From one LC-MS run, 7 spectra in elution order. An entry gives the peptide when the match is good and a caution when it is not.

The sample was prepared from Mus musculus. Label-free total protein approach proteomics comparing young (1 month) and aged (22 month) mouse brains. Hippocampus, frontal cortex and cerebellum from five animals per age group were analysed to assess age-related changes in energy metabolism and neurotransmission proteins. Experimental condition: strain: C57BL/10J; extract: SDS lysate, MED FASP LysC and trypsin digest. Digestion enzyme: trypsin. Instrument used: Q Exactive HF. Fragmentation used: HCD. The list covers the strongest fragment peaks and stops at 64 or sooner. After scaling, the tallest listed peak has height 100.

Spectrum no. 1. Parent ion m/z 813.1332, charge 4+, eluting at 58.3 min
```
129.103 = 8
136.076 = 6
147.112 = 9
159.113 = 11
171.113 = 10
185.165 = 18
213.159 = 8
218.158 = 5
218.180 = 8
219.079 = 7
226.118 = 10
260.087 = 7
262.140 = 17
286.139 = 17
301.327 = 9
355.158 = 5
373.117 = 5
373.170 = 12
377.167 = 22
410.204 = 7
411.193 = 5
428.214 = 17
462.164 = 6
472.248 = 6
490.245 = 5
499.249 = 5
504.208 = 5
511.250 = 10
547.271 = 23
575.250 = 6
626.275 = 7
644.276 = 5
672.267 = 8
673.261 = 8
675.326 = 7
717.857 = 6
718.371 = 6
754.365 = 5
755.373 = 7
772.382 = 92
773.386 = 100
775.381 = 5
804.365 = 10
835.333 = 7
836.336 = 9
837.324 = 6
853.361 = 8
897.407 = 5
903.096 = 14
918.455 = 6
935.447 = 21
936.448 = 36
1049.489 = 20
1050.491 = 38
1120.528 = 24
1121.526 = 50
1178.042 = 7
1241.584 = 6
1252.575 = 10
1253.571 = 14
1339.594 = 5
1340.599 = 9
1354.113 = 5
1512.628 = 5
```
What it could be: {"IVSGGEPQGALTSTMTHNEDLDRRYNMEK": 0.60}
Annotation:
```
129.103 = 8 "y1-H2O"
136.076 = 6 "immonium Y"
147.112 = 9 "y1"
159.113 = 11 "?"
171.113 = 10 "?"
185.165 = 18 "a2"
213.159 = 8 "b2"
218.158 = 5 "?"
218.180 = 8 "?"
219.079 = 7 "?"
226.118 = 10 "?"
260.087 = 7 "?"
262.140 = 17 "?"
286.139 = 17 "?"
301.327 = 9 "?"
355.158 = 5 "?"
373.117 = 5 "?"
373.170 = 12 "?"
377.167 = 22 "?"
410.204 = 7 "?"
411.193 = 5 "?"
428.214 = 17 "?"
462.164 = 6 "?"
472.248 = 6 "?"
490.245 = 5 "y7-NH3++"
499.249 = 5 "?"
504.208 = 5 "y4-NH3"
511.250 = 10 "?"
547.271 = 23 "y8-H2O++"
575.250 = 6 "?"
626.275 = 7 "?"
644.276 = 5 "?"
672.267 = 8 "?"
673.261 = 8 "?"
675.326 = 7 "?"
717.857 = 6 "?"
718.371 = 6 "?"
754.365 = 5 "?"
755.373 = 7 "?"
772.382 = 92 "?"
773.386 = 100 "?"
775.381 = 5 "?"
804.365 = 10 "?"
835.333 = 7 "?"
836.336 = 9 "?"
837.324 = 6 "?"
853.361 = 8 "?"
897.407 = 5 "?"
903.096 = 14 "y23+++"
918.455 = 6 "?"
935.447 = 21 "?"
936.448 = 36 "?"
1049.489 = 20 "?"
1050.491 = 38 "?"
1120.528 = 24 "?"
1121.526 = 50 "?"
1178.042 = 7 "?"
1241.584 = 6 "y21++"
1252.575 = 10 "?"
1253.571 = 14 "?"
1339.594 = 5 "?"
1340.599 = 9 "?"
1354.113 = 5 "y23++"
1512.628 = 5 "?"
```
Likely also present: LGDSMANYPQGLDDK/2 at m/z 812.37, with 171.113 -> b2 | 262.140 -> y2 | 286.139 -> b3 | 373.170 -> b4 | 377.167 -> y3 | 575.250 -> b6 | 675.326 -> y6 | 772.382 -> y7 | 935.447 -> y8 | 1049.489 -> y9 | 1120.528 -> y10

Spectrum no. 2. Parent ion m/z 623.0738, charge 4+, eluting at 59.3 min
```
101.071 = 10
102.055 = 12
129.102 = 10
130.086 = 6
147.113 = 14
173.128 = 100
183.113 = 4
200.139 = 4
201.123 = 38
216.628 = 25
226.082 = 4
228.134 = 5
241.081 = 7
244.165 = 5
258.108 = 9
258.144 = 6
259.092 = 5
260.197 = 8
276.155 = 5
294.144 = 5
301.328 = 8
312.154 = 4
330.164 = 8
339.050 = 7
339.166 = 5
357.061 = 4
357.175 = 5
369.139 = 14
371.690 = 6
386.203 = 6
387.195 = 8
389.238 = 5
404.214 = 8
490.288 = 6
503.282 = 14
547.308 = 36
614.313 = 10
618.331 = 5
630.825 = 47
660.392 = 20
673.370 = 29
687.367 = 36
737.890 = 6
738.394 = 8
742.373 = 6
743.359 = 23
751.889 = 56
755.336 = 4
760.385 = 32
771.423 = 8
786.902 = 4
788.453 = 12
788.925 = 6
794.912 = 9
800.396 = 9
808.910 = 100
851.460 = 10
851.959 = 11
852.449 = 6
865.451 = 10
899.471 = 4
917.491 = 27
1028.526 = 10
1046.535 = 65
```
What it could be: {"SGPFGSRRSSAIGIENIQEVQEK": 0.90}
Precursor error: -0.4 ppm; Backbone bonds with an ion: 9 of 22; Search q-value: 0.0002; Order not fixed by the main ion series: S1-G13, Q18-E19
Annotation:
```
101.071 = 10 "immonium Q"
102.055 = 12 "immonium E"
129.102 = 10 "y1-H2O"
130.086 = 6 "y1-NH3"
147.113 = 14 "y1"
173.128 = 100 "?"
183.113 = 4 "?"
200.139 = 4 "internal-NI-CO"
201.123 = 38 "?"
216.628 = 25 "?"
226.082 = 4 "?"
228.134 = 5 "internal-NI"
241.081 = 7 "?"
244.165 = 5 "?"
258.108 = 9 "internal-QE"
258.144 = 6 "y2-H2O"
259.092 = 5 "?"
260.197 = 8 "?"
276.155 = 5 "y2"
294.144 = 5 "?"
301.328 = 8 "?"
312.154 = 4 "?"
330.164 = 8 "?"
339.050 = 7 "?"
339.166 = 5 "internal-IEN-H2O"
357.061 = 4 "?"
357.175 = 5 "internal-IEN"
369.139 = 14 "?"
371.690 = 6 "y6-H2O++"
386.203 = 6 "y3-H2O"
387.195 = 8 "?"
389.238 = 5 "?"
404.214 = 8 "y3"
490.288 = 6 "?"
503.282 = 14 "y4"
547.308 = 36 "?"
614.313 = 10 "y5-H2O"
618.331 = 5 "?"
630.825 = 47 "b13++"
660.392 = 20 "?"
673.370 = 29 "?"
687.367 = 36 "b14++"
737.890 = 6 "?"
738.394 = 8 "?"
742.373 = 6 "y6-H2O"
743.359 = 23 "y6-NH3"
751.889 = 56 "b15++"
755.336 = 4 "?"
760.385 = 32 "y6"
771.423 = 8 "?"
786.902 = 4 "?"
788.453 = 12 "?"
788.925 = 6 "?"
794.912 = 9 "?"
800.396 = 9 "b16-NH3++"
808.910 = 100 "b16++"
851.460 = 10 "?"
851.959 = 11 "?"
852.449 = 6 "?"
865.451 = 10 "b17++"
899.471 = 4 "?"
917.491 = 27 "?"
1028.526 = 10 "?"
1046.535 = 65 "?"
```

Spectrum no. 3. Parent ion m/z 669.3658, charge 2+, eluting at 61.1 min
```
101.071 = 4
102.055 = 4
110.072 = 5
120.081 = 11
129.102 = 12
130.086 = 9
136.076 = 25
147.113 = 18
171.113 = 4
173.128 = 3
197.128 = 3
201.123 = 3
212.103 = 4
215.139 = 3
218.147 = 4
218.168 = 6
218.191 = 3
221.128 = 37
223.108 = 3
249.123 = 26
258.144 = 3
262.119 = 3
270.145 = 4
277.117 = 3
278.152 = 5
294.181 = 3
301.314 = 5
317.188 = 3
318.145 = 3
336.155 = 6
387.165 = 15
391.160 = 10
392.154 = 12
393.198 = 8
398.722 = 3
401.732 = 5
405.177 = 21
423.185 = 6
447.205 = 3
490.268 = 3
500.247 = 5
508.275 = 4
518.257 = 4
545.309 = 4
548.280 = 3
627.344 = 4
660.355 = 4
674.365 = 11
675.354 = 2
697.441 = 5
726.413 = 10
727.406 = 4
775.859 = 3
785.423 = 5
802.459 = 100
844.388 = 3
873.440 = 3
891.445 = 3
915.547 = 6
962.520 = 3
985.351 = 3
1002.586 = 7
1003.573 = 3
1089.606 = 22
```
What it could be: {"TFSSIPVSRICK": 0.90}
Precursor error: -0.2 ppm; Backbone bonds with an ion: 5 of 11; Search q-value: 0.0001; Order not fixed by the main ion series: T1-F2, P6-C11
Annotation:
```
101.071 = 4 "?"
102.055 = 4 "?"
110.072 = 5 "?"
120.081 = 11 "immonium F"
129.102 = 12 "y1-H2O"
130.086 = 9 "y1-NH3"
136.076 = 25 "?"
147.113 = 18 "y1"
171.113 = 4 "?"
173.128 = 3 "internal-SI-CO"
197.128 = 3 "internal-PV"
201.123 = 3 "internal-SI"
212.103 = 4 "?"
215.139 = 3 "?"
218.147 = 4 "?"
218.168 = 6 "?"
218.191 = 3 "?"
221.128 = 37 "a2"
223.108 = 3 "?"
249.123 = 26 "b2"
258.144 = 3 "?"
262.119 = 3 "?"
270.145 = 4 "?"
277.117 = 3 "?"
278.152 = 5 "?"
294.181 = 3 "?"
301.314 = 5 "?"
317.188 = 3 "?"
318.145 = 3 "b3-H2O"
336.155 = 6 "b3"
387.165 = 15 "?"
391.160 = 10 "?"
392.154 = 12 "?"
393.198 = 8 "?"
398.722 = 3 "?"
401.732 = 5 "y7++"
405.177 = 21 "b4-H2O"
423.185 = 6 "b4"
447.205 = 3 "?"
490.268 = 3 "?"
500.247 = 5 "?"
508.275 = 4 "?"
518.257 = 4 "b5-H2O"
545.309 = 4 "y10++"
548.280 = 3 "?"
627.344 = 4 "?"
660.355 = 4 "precursor-H2O++"
674.365 = 11 "?"
675.354 = 2 "?"
697.441 = 5 "?"
726.413 = 10 "?"
727.406 = 4 "?"
775.859 = 3 "?"
785.423 = 5 "?"
802.459 = 100 "y7"
844.388 = 3 "?"
873.440 = 3 "?"
891.445 = 3 "?"
915.547 = 6 "y8"
962.520 = 3 "?"
985.351 = 3 "?"
1002.586 = 7 "y9"
1003.573 = 3 "?"
1089.606 = 22 "y10"
```

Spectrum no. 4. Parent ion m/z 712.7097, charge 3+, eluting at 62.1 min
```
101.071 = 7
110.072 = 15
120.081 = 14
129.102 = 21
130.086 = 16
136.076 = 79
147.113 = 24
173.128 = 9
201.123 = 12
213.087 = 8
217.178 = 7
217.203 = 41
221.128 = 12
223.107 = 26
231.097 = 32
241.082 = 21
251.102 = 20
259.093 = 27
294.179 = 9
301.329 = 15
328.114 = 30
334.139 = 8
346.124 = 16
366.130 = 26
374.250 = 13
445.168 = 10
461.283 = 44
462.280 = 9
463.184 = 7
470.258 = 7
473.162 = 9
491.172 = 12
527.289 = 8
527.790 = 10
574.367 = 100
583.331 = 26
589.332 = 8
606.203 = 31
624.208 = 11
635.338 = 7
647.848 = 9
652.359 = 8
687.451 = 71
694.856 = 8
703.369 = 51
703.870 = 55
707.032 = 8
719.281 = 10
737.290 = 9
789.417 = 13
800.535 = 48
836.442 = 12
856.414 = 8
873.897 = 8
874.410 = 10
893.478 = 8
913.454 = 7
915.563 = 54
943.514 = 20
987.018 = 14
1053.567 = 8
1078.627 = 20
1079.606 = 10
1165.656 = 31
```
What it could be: {"YSTITRLQNAAQHSGTLFK": 0.90}
Precursor error: -2.4 ppm; Backbone bonds with an ion: 7 of 18; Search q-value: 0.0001; Order not fixed by the main ion series: T3-I4, T5-Q12, S14-L17
Annotation:
```
101.071 = 7 "immonium Q"
110.072 = 15 "immonium H"
120.081 = 14 "immonium F"
129.102 = 21 "y1-H2O"
130.086 = 16 "y1-NH3"
136.076 = 79 "immonium Y"
147.113 = 24 "y1"
173.128 = 9 "?"
201.123 = 12 "?"
213.087 = 8 "?"
217.178 = 7 "?"
217.203 = 41 "?"
221.128 = 12 "?"
223.107 = 26 "a2"
231.097 = 32 "?"
241.082 = 21 "?"
251.102 = 20 "b2"
259.093 = 27 "?"
294.179 = 9 "y2"
301.329 = 15 "?"
328.114 = 30 "?"
334.139 = 8 "b3-H2O"
346.124 = 16 "?"
366.130 = 26 "?"
374.250 = 13 "?"
445.168 = 10 "?"
461.283 = 44 "?"
462.280 = 9 "?"
463.184 = 7 "?"
470.258 = 7 "?"
473.162 = 9 "?"
491.172 = 12 "?"
527.289 = 8 "?"
527.790 = 10 "?"
574.367 = 100 "?"
583.331 = 26 "?"
589.332 = 8 "?"
606.203 = 31 "?"
624.208 = 11 "?"
635.338 = 7 "y6-NH3"
647.848 = 9 "?"
652.359 = 8 "y6"
687.451 = 71 "?"
694.856 = 8 "?"
703.369 = 51 "?"
703.870 = 55 "?"
707.032 = 8 "precursor-NH3+++"
719.281 = 10 "?"
737.290 = 9 "?"
789.417 = 13 "y7"
800.535 = 48 "?"
836.442 = 12 "y15++"
856.414 = 8 "b16-H2O++"
873.897 = 8 "?"
874.410 = 10 "?"
893.478 = 8 "?"
913.454 = 7 "b17-NH3++"
915.563 = 54 "?"
943.514 = 20 "y17++"
987.018 = 14 "y18++"
1053.567 = 8 "?"
1078.627 = 20 "?"
1079.606 = 10 "?"
1165.656 = 31 "?"
```
Likely also present: EESYDLILSRAK/2 at m/z 712.37, with 259.093 -> b2 | 346.124 -> b3 | 374.250 -> y3 | 461.283 -> y4 | 574.367 -> y5 | 624.208 -> b5 | 687.451 -> y6 | 737.290 -> b6 | 1165.656 -> y10

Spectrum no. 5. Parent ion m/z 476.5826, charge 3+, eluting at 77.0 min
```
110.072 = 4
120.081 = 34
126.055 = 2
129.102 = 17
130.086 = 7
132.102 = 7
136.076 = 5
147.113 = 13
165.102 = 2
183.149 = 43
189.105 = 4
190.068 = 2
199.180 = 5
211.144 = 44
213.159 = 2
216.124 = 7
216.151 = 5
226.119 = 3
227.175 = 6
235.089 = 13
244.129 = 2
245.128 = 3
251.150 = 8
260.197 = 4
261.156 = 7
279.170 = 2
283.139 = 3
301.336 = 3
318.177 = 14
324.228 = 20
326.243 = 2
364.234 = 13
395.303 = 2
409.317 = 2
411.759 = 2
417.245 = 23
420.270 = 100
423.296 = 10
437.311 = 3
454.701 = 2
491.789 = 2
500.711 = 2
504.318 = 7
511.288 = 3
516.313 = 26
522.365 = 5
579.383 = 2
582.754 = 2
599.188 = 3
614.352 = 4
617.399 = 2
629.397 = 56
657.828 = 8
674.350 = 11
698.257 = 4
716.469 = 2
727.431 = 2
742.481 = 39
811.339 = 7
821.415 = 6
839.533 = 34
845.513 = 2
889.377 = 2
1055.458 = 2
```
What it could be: {"LCNDHEVLPFIK": 0.90}
Precursor error: -1.3 ppm; Backbone bonds with an ion: 8 of 11; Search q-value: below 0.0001; Order not fixed by the main ion series: C2-D4, P9-F10
Annotation:
```
110.072 = 4 "immonium H"
120.081 = 34 "immonium F"
126.055 = 2 "?"
129.102 = 17 "y1-H2O"
130.086 = 7 "y1-NH3"
132.102 = 7 "?"
136.076 = 5 "?"
147.113 = 13 "y1"
165.102 = 2 "?"
183.149 = 43 "?"
189.105 = 4 "a2"
190.068 = 2 "?"
199.180 = 5 "?"
211.144 = 44 "?"
213.159 = 2 "?"
216.124 = 7 "?"
216.151 = 5 "?"
226.119 = 3 "?"
227.175 = 6 "?"
235.089 = 13 "?"
244.129 = 2 "?"
245.128 = 3 "?"
251.150 = 8 "?"
260.197 = 4 "y2"
261.156 = 7 "?"
279.170 = 2 "?"
283.139 = 3 "?"
301.336 = 3 "?"
318.177 = 14 "?"
324.228 = 20 "?"
326.243 = 2 "?"
364.234 = 13 "?"
395.303 = 2 "?"
409.317 = 2 "?"
411.759 = 2 "?"
417.245 = 23 "?"
420.270 = 100 "?"
423.296 = 10 "?"
437.311 = 3 "?"
454.701 = 2 "?"
491.789 = 2 "y8++"
500.711 = 2 "?"
504.318 = 7 "y4"
511.288 = 3 "?"
516.313 = 26 "?"
522.365 = 5 "?"
579.383 = 2 "?"
582.754 = 2 "?"
599.188 = 3 "?"
614.352 = 4 "?"
617.399 = 2 "y5"
629.397 = 56 "?"
657.828 = 8 "y11++"
674.350 = 11 "?"
698.257 = 4 "?"
716.469 = 2 "y6"
727.431 = 2 "?"
742.481 = 39 "?"
811.339 = 7 "b7"
821.415 = 6 "?"
839.533 = 34 "?"
845.513 = 2 "y7"
889.377 = 2 "?"
1055.458 = 2 "?"
```
Likely also present: IPLLVVGNK/2 at m/z 476.81, with 211.144 -> b2 | 261.156 -> y2 | 318.177 -> y3 | 324.228 -> b3 | 417.245 -> y4 | 437.311 -> b4 | 516.313 -> y5 | 629.397 -> y6 | 742.481 -> y7 | 839.533 -> y8

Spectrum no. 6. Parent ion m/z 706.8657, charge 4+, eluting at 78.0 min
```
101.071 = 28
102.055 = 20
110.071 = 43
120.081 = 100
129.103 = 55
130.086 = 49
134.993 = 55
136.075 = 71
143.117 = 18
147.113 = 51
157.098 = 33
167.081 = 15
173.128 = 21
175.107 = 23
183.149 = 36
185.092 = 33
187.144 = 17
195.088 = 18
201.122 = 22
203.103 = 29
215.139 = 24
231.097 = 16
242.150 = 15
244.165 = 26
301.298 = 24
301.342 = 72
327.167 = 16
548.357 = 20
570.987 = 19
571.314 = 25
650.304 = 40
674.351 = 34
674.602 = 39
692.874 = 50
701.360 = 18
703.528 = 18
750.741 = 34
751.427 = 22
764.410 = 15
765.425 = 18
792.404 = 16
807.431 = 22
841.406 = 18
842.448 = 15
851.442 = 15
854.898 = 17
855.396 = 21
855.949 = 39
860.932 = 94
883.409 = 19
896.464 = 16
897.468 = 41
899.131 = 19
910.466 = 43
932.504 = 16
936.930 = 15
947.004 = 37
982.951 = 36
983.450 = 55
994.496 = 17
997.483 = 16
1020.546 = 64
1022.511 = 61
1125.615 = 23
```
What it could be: {"TTEENPIFVTSREQLNTVGLRYEK": 0.90}
Precursor error: -2.3 ppm; Backbone bonds with an ion: 6 of 23; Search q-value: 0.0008; Order not fixed by the main ion series: E3-N5, P6-I7, V9-V18, G19-E23
Annotation:
```
101.071 = 28 "immonium Q"
102.055 = 20 "immonium E"
110.071 = 43 "?"
120.081 = 100 "immonium F"
129.103 = 55 "y1-H2O"
130.086 = 49 "y1-NH3"
134.993 = 55 "?"
136.075 = 71 "immonium Y"
143.117 = 18 "?"
147.113 = 51 "y1"
157.098 = 33 "?"
167.081 = 15 "?"
173.128 = 21 "?"
175.107 = 23 "a2"
183.149 = 36 "?"
185.092 = 33 "b2-H2O"
187.144 = 17 "?"
195.088 = 18 "?"
201.122 = 22 "?"
203.103 = 29 "b2"
215.139 = 24 "?"
231.097 = 16 "?"
242.150 = 15 "?"
244.165 = 26 "?"
301.298 = 24 "?"
301.342 = 72 "?"
327.167 = 16 "?"
548.357 = 20 "?"
570.987 = 19 "?"
571.314 = 25 "?"
650.304 = 40 "?"
674.351 = 34 "?"
674.602 = 39 "?"
692.874 = 50 "?"
701.360 = 18 "?"
703.528 = 18 "?"
750.741 = 34 "y19+++"
751.427 = 22 "?"
764.410 = 15 "?"
765.425 = 18 "y6"
792.404 = 16 "?"
807.431 = 22 "?"
841.406 = 18 "?"
842.448 = 15 "?"
851.442 = 15 "?"
854.898 = 17 "?"
855.396 = 21 "?"
855.949 = 39 "?"
860.932 = 94 "?"
883.409 = 19 "?"
896.464 = 16 "?"
897.468 = 41 "?"
899.131 = 19 "?"
910.466 = 43 "?"
932.504 = 16 "?"
936.930 = 15 "?"
947.004 = 37 "y16++"
982.951 = 36 "?"
983.450 = 55 "?"
994.496 = 17 "?"
997.483 = 16 "?"
1020.546 = 64 "y17++"
1022.511 = 61 "?"
1125.615 = 23 "y19++"
```

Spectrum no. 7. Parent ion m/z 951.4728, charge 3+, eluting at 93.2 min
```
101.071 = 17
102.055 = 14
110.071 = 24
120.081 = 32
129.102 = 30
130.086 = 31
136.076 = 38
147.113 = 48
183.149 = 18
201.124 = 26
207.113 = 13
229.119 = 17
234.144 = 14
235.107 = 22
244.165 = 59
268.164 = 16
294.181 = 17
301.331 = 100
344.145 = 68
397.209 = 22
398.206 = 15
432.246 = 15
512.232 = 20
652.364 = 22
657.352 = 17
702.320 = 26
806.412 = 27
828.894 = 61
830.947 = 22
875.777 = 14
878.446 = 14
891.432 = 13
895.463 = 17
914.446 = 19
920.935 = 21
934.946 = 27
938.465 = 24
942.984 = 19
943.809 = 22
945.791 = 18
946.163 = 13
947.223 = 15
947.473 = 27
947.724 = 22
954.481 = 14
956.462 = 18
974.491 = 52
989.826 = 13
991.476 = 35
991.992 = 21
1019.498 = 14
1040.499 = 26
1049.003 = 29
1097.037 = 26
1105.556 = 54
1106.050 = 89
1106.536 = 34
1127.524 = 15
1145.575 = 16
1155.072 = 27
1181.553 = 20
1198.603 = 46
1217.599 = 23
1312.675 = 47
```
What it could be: {"LDDLSVLDLSHNQLTECPRELENAK": 0.90}
Precursor error: -2.0 ppm; Backbone bonds with an ion: 10 of 24; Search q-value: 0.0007; Order not fixed by the main ion series: L1-D2, H11-A24
Annotation:
```
101.071 = 17 "immonium Q"
102.055 = 14 "immonium E"
110.071 = 24 "immonium H"
120.081 = 32 "?"
129.102 = 30 "y1-H2O"
130.086 = 31 "y1-NH3"
136.076 = 38 "?"
147.113 = 48 "y1"
183.149 = 18 "?"
201.124 = 26 "a2"
207.113 = 13 "?"
229.119 = 17 "b2"
234.144 = 14 "?"
235.107 = 22 "?"
244.165 = 59 "?"
268.164 = 16 "?"
294.181 = 17 "?"
301.331 = 100 "?"
344.145 = 68 "b3"
397.209 = 22 "?"
398.206 = 15 "?"
432.246 = 15 "?"
512.232 = 20 "?"
652.364 = 22 "?"
657.352 = 17 "?"
702.320 = 26 "?"
806.412 = 27 "?"
828.894 = 61 "?"
830.947 = 22 "?"
875.777 = 14 "?"
878.446 = 14 "?"
891.432 = 13 "y15++"
895.463 = 17 "?"
914.446 = 19 "?"
920.935 = 21 "?"
934.946 = 27 "y16++"
938.465 = 24 "?"
942.984 = 19 "?"
943.809 = 22 "?"
945.791 = 18 "precursor-NH3+++"
946.163 = 13 "?"
947.223 = 15 "?"
947.473 = 27 "?"
947.724 = 22 "?"
954.481 = 14 "?"
956.462 = 18 "?"
974.491 = 52 "?"
989.826 = 13 "?"
991.476 = 35 "y17++"
991.992 = 21 "?"
1019.498 = 14 "?"
1040.499 = 26 "y18-NH3++"
1049.003 = 29 "y18++"
1097.037 = 26 "y19-NH3++"
1105.556 = 54 "y19++"
1106.050 = 89 "y19++ isotope"
1106.536 = 34 "?"
1127.524 = 15 "?"
1145.575 = 16 "?"
1155.072 = 27 "y20++"
1181.553 = 20 "?"
1198.603 = 46 "y21++"
1217.599 = 23 "?"
1312.675 = 47 "?"
```